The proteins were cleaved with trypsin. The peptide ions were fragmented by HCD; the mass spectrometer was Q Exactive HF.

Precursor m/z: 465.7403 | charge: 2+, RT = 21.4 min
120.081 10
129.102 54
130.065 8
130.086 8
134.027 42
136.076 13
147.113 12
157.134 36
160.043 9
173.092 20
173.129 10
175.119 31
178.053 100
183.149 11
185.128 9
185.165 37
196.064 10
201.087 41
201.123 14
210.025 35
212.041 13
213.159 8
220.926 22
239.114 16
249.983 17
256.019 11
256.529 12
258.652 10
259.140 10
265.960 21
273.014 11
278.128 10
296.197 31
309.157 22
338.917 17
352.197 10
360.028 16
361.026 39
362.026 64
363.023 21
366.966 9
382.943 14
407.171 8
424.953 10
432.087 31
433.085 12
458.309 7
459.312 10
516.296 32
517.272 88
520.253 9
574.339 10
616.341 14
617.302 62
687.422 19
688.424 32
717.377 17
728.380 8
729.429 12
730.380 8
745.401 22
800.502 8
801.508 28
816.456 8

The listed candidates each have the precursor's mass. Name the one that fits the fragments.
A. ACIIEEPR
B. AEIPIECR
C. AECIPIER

AEIPIECR, choice B. The matched b and y ions number 1 for A, 7 for B and 3 for C.

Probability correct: 0.99
Peak labels: 617.302 [y5] | 201.087 [b2] | 175.119 [y1] | 309.157 [y5^2] | 173.092 [a2] | 278.128 [y2] | 520.253 [y4] | 407.171 [y3]